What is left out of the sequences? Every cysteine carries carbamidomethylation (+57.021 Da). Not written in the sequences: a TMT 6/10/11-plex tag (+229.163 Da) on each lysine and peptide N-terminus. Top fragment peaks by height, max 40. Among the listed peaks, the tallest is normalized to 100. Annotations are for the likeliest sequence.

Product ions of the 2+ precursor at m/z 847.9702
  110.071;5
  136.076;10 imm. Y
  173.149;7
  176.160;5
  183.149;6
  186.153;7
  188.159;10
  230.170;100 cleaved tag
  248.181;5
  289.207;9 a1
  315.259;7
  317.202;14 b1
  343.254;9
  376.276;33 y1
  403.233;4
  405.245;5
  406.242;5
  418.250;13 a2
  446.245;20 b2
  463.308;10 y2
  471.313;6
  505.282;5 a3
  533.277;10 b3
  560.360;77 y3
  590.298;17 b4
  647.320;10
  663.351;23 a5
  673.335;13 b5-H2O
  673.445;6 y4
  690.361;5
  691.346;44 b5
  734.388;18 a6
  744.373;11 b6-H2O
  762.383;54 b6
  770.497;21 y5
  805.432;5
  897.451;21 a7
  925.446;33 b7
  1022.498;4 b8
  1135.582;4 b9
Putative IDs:
  SESGTAYPLPSK	confident
PTMs: only the fixed ones; Molecular formula: C70[13C]8H125N15[15N]2O24; Monoisotopic mass: 1693.9292 Da; Precursor mass error: -2.0 ppm; Explained intensity: 85%; Bonds covered: 11 of 11; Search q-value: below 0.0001; From protein: Protein TANC1 (Tanc1, Q0VGY8); Organism: Mus musculus; Precursor neutral mass: 1693.926 Da; Order not shown by the fragments: none

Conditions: Sample: Mus musculus. Sample details: strain: C57BL/6J background; material: hippocampus; time: postnatal day 20; extract: total proteome (phospho-enrichment flow-through), high-pH reversed-phase fraction; tmt mix: 5 control and 5 Ndr1/2 double knockout hippocampi; fraction: high-pH fraction 4. The enzyme used for digestion was trypsin. Run on Orbitrap Eclipse, fragmented with HCD.